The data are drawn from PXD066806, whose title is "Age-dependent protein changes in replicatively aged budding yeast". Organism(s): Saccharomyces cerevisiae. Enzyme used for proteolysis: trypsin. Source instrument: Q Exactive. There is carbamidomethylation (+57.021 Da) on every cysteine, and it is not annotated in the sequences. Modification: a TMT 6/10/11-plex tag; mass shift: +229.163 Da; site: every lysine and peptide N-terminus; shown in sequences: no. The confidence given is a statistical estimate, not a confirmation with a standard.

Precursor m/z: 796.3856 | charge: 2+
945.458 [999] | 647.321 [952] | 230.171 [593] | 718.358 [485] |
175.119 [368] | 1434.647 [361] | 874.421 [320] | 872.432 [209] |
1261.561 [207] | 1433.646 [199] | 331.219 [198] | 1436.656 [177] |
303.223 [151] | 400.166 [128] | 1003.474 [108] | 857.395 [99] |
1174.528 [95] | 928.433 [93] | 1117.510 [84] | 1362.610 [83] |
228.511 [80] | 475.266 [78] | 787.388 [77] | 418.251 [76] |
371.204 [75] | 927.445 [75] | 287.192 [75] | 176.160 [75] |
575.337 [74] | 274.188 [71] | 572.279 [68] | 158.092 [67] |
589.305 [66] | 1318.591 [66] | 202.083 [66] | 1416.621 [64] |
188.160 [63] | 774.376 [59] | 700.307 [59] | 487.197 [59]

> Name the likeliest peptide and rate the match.
TSGGDAPGMNSNVR
Probability correct: 99%

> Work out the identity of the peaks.
158.092 y(1)-NH3 | 175.119 y(1) | 202.083 NS internal | 230.171 tag ion | 274.188 y(2) | 303.223 a(1) | 331.219 b(1) | 371.204 y(3)-NH3 | 400.166 PGMN internal | 418.251 b(2) | 487.197 PGMNS internal | 572.279 y(5)-NH3 | 589.305 y(5) | 647.321 b(5) | 718.358 b(6) | 787.388 parent-H2O^2 | 857.395 y(8)-NH3 | 872.432 b(8) | 874.421 y(8) | 927.445 y(9)-H2O | 928.433 y(9)-NH3 | 945.458 y(9) | 1003.474 b(9) | 1117.510 b(10) | 1174.528 y(12) | 1261.561 y(13) | 1318.591 b(12)

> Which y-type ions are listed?
y1, y2, y5, y8, y9, y12 and y13.

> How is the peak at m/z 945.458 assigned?
The ion at m/z 945.458 is y(9), corresponding to the last 9 residues (APGMNSNVR), charge 1+.

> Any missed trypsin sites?
There are none.